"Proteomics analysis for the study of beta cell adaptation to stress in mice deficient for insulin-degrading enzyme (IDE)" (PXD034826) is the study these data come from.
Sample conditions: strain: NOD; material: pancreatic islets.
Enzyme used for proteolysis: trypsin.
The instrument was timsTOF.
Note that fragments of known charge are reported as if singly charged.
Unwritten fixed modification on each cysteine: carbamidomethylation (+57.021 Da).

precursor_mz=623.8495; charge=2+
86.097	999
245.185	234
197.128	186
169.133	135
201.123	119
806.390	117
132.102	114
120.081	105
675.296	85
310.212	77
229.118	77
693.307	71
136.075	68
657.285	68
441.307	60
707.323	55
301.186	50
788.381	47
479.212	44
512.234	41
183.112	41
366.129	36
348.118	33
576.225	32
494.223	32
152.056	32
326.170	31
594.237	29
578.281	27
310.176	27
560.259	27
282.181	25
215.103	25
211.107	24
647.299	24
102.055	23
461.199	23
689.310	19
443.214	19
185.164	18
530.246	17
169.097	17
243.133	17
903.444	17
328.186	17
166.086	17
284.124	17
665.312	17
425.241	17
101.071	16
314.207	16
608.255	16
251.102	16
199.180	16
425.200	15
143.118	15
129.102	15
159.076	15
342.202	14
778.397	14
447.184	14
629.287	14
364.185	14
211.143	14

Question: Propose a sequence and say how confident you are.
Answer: EVVDSYLPVIL
Confidence in the match: 0.99

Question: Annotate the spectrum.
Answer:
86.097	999 [Imm-L/I]
245.185	234 [y2+]
197.128	186 [int PV]
169.133	135 [int PV-CO]
201.123	119 [a2+]
806.390	117 [b7+]
132.102	114 [y1+]
120.081	105 [n/a]
675.296	85 [b6-H2O+]
310.212	77 [int LPV]
229.118	77 [b2+]
693.307	71 [b6+]
136.075	68 [Imm-Y]
657.285	68 [n/a]
441.307	60 [y4+]
707.323	55 [n/a]
301.186	50 [n/a]
788.381	47 [b7-H2O+]
479.212	44 [int DSYL]
512.234	41 [b5-H2O+]
183.112	41 [n/a]
366.129	36 [int DSY]
348.118	33 [int DSY-H2O]
576.225	32 [n/a]
494.223	32 [n/a]
152.056	32 [n/a]
326.170	31 [n/a]
594.237	29 [n/a]
578.281	27 [n/a]
310.176	27 [b3-H2O+]
560.259	27 [n/a]
282.181	25 [n/a]
215.103	25 [int VD]
211.107	24 [b2-H2O+]
647.299	24 [n/a]
102.055	23 [a1+]
461.199	23 [n/a]
689.310	19 [n/a]
443.214	19 [b4+]
185.164	18 [n/a]
530.246	17 [b5+]
169.097	17 [n/a]
243.133	17 [n/a]
903.444	17 [b8+]
328.186	17 [b3+]
166.086	17 [n/a]
284.124	17 [n/a]
665.312	17 [a6+]
425.241	17 [n/a]
101.071	16 [n/a]
314.207	16 [n/a]
608.255	16 [n/a]
251.102	16 [int SY]
199.180	16 [n/a]
425.200	15 [b4-H2O+]
143.118	15 [n/a]
129.102	15 [n/a]
159.076	15 [n/a]
342.202	14 [n/a]
778.397	14 [a7+]
447.184	14 [n/a]
629.287	14 [n/a]
364.185	14 [int SYL]
211.143	14 [int LP]

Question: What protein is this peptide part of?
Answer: Prosaposin (Psap, Q61207), residues 108 to 118.

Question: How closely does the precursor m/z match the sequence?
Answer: The computed m/z is 623.8501; the error is therefore -1.0 ppm.

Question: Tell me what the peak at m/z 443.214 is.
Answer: The signal at m/z 443.214 is annotated b4+: the first 4 residues (EVVD), charge 1+.

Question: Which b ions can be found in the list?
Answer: b2, b3, b4, b5, b6, b7 and b8.